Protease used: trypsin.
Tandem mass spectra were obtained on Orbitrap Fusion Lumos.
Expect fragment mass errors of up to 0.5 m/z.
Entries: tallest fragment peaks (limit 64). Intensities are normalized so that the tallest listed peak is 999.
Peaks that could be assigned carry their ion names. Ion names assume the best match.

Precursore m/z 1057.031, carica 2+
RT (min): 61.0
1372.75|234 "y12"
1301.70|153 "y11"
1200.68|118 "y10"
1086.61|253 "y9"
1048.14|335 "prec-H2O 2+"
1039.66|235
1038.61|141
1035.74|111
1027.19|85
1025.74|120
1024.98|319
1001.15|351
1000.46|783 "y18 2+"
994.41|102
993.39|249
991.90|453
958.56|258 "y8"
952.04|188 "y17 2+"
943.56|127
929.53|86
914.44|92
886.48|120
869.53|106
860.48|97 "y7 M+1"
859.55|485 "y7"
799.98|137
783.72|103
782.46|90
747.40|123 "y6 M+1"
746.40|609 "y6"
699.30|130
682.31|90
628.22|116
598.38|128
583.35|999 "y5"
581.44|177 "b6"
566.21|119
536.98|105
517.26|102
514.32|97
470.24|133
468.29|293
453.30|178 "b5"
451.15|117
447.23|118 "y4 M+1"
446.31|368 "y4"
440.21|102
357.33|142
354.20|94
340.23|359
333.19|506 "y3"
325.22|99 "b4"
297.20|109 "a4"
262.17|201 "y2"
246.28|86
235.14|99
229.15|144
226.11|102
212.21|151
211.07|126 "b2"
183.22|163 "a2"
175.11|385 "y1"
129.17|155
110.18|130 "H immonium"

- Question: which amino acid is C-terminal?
  Arginine, symbol R.

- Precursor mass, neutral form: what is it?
  Computed: 2112.047 Da. Method: (m/z − 1.00728) × 2.

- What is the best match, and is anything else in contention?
  IPGGQQC[+57.0215]ATNQVLYHLASR (prob. 99%)

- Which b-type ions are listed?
  b2, b4, b5 and b6.

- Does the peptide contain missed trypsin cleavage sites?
  Missed cleavages: none.